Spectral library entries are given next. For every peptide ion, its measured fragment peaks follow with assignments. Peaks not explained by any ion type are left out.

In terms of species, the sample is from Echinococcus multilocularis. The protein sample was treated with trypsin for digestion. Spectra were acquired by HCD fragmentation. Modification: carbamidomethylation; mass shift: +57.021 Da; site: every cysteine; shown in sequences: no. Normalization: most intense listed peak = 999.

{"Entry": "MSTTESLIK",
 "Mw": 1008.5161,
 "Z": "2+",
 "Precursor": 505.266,
 "ms2": [[74.0607, 183, "T immonium"], [84.0453, 101, "E-H2O immonium"], [84.0814, 83, "K-NH3 immonium"], [86.0971, 645, "L/I immonium"], [104.0533, 999, "M immonium"], [129.1024, 89, "y1-H2O"], [130.0862, 105, "y1-NH3"], [147.1129, 147, "y1"], [191.0849, 296, "a2"], [219.0797, 111, "b2"], [260.1974, 128, "y2"], [460.3128, 107, "y4"], [589.3535, 126, "y5"], [690.3987, 149, "y6"], [791.4484, 172, "y7"], [878.4797, 161, "y8"]]}
Assignment confidence: firm, 99%

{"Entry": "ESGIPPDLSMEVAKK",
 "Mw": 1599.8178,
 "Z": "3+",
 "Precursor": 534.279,
 "ms2": [[129.1025, 999, "y1-H2O"], [130.0866, 181, "y1-NH3"], [147.1129, 328, "y1"], [189.0875, 75, "a2"], [199.0712, 105, "b2-H2O"], [256.0908, 65, "b3-H2O"], [274.1048, 61, "b3"], [275.2082, 120, "y2"], [346.2439, 74, "y3"], [445.3141, 55, "y4"], [559.2974, 187, "y10++"], [574.3524, 45, "y5"], [607.8266, 578, "y11++"], [705.4019, 59, "y6"], [792.4293, 114, "y7"], [905.5107, 70, "y8"], [1020.5393, 70, "y9"], [1117.5939, 153, "y10"]]}
Assignment confidence: firm, 99%